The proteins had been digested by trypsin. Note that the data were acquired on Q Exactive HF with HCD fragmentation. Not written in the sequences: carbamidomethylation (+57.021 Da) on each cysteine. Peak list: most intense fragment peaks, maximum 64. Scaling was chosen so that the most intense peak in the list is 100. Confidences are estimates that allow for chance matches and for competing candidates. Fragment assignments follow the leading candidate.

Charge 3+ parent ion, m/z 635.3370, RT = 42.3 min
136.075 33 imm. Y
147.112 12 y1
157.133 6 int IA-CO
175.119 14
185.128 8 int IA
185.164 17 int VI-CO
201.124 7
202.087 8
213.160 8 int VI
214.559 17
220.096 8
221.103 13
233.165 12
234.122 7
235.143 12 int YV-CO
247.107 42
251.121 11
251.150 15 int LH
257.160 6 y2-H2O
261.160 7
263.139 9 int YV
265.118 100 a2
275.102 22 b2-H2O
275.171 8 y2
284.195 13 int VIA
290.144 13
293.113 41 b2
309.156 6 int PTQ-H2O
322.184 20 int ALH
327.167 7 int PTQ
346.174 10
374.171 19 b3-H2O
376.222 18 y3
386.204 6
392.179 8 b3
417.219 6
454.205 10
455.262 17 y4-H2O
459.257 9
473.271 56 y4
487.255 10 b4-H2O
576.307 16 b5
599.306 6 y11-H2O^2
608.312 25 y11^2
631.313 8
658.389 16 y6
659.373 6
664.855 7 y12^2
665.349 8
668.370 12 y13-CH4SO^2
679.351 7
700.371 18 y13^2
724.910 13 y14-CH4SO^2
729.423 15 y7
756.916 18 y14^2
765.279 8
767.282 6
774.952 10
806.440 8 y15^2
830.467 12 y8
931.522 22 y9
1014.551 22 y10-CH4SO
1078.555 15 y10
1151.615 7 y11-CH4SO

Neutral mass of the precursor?
(m/z − 1.00728) × 3 = 1902.989 Da.

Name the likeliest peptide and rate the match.
EYVIALHM(ox)TTAGKPTQK
Probability: 0.99

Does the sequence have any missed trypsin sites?
Count: 0.

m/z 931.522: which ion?
The ion y9 gives the peak at m/z 931.522; it corresponds to the last 9 residues (TTAGKPTQK), charge 1+.